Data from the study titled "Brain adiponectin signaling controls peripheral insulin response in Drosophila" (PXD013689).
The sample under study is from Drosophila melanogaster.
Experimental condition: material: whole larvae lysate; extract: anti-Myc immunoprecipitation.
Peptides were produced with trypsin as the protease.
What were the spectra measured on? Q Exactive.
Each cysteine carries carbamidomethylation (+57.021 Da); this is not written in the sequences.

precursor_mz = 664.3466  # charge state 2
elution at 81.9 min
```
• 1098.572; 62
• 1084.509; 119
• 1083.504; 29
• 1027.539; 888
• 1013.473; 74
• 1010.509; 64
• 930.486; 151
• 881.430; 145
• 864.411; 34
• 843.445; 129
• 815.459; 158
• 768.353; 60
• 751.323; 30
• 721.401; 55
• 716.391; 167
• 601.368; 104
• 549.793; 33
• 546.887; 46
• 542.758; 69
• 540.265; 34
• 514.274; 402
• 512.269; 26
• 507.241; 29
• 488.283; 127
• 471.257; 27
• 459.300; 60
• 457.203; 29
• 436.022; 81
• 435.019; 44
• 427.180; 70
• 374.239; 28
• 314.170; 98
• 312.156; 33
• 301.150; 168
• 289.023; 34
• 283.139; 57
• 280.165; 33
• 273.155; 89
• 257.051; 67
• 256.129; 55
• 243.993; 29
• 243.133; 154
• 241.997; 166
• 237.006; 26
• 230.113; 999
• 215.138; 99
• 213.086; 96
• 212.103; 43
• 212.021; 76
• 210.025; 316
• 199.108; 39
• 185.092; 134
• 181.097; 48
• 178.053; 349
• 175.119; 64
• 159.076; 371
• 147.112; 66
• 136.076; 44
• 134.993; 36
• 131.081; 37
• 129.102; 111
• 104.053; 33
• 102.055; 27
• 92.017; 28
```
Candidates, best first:
- TGAAPDVDINNIK - 99%
Modified residues: none
Precursor error: +0.5 ppm
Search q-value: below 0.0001
Organism: Drosophila melanogaster
What each peak is:
```
• 1098.572; 62 = y10
• 1084.509; 119 = ?
• 1083.504; 29 = ?
• 1027.539; 888 = y9
• 1013.473; 74 = ?
• 1010.509; 64 = y9-NH3
• 930.486; 151 = y8
• 881.430; 145 = ?
• 864.411; 34 = ?
• 843.445; 129 = ?
• 815.459; 158 = y7
• 768.353; 60 = ?
• 751.323; 30 = ?
• 721.401; 55 = ?
• 716.391; 167 = y6
• 601.368; 104 = y5
• 549.793; 33 = y10^2+
• 546.887; 46 = ?
• 542.758; 69 = ?
• 540.265; 34 = int. PDVDI
• 514.274; 402 = y9^2+
• 512.269; 26 = ?
• 507.241; 29 = ?
• 488.283; 127 = y4
• 471.257; 27 = y4-NH3
• 459.300; 60 = ?
• 457.203; 29 = int. DINN
• 436.022; 81 = ?
• 435.019; 44 = ?
• 427.180; 70 = int. PDVD
• 374.239; 28 = y3
• 314.170; 98 = ?
• 312.156; 33 = int. PDV
• 301.150; 168 = b4
• 289.023; 34 = ?
• 283.139; 57 = b4-H2O
• 280.165; 33 = ?
• 273.155; 89 = a4
• 257.051; 67 = ?
• 256.129; 55 = ?
• 243.993; 29 = ?
• 243.133; 154 = ?
• 241.997; 166 = ?
• 237.006; 26 = ?
• 230.113; 999 = b3
• 215.138; 99 = ?
• 213.086; 96 = int. PD
• 212.103; 43 = b3-H2O
• 212.021; 76 = ?
• 210.025; 316 = ?
• 199.108; 39 = ?
• 185.092; 134 = int. PD-CO
• 181.097; 48 = ?
• 178.053; 349 = ?
• 175.119; 64 = ?
• 159.076; 371 = b2
• 147.112; 66 = y1
• 136.076; 44 = ?
• 134.993; 36 = ?
• 131.081; 37 = a2
• 129.102; 111 = y1-H2O
• 104.053; 33 = ?
• 102.055; 27 = ?
• 92.017; 28 = ?
```
Looks chimeric with: LEAMCFDGVKR, charge 2, m/z 663.32; its peaks: y1 175.119, b2 243.133, b3 314.170, y4 459.300, y6 721.401, y7 881.430, y9 1083.504